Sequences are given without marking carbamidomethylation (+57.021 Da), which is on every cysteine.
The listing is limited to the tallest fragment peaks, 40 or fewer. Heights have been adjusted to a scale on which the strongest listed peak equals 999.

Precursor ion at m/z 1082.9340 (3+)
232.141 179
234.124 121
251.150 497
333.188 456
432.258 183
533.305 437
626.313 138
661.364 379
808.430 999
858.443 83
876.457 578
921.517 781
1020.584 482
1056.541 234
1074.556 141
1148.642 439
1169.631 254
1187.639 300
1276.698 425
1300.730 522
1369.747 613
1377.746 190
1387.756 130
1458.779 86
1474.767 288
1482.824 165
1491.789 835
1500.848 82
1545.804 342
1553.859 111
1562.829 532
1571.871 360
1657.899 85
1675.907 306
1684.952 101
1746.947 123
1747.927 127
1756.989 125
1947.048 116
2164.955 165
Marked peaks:
232.14 → y2+
251.15 → b2+
333.19 → y3+
432.26 → y4+
533.31 → y5+
626.31 → internal-PIADTQ
661.36 → y6+
808.43 → y7+
858.44 → b8-H2O+
876.46 → b8+
921.52 → y8+
1020.58 → y9+
1056.54 → b10-H2O+
1074.56 → b10+
1148.64 → y10+
1169.63 → b11-H2O+
1187.64 → b11+
1276.70 → y11+
1300.73 → b12+
1369.75 → b13-H2O+
1377.75 → y12+
1387.76 → b13+
1474.77 → y13-NH3+
1482.82 → b14-H2O+
1491.79 → y13+
1500.85 → b14+
1545.80 → y14-NH3+
1553.86 → b15-H2O+
1562.83 → y14+
1571.87 → b15+
1657.90 → y15-H2O+
1675.91 → y15+
1684.95 → b16+
1746.95 → y16+
1947.05 → y18+
Ranked matches: {"LHPIADTQPTLISIALANTQQVIFQTVTGR": "99%"}
Modifications: none
Error: +0.9 ppm
Explained intensity: 95%
Backbone bonds with an ion: 21 of 29
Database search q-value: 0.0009
From protein: DUF967 domain-containing protein (BJF96_g778, A0A2J8DPP8)
Position in protein: 72-101
Organism: Verticillium dahliae
Observed mass: 3245.780 Da

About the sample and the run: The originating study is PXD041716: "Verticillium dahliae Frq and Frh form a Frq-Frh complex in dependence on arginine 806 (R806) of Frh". Material from Verticillium dahliae JR2 was analysed. Conditions of this sample: strain: JR2; material: mycelium; medium: simulated xylem medium; time: 2 days; extract: GFP pull-down eluate. Cleavage enzyme: trypsin. Note that the instrument was Q Exactive HF. Multiply charged fragments may be listed at their singly charged m/z, since the data were charge-deconvoluted.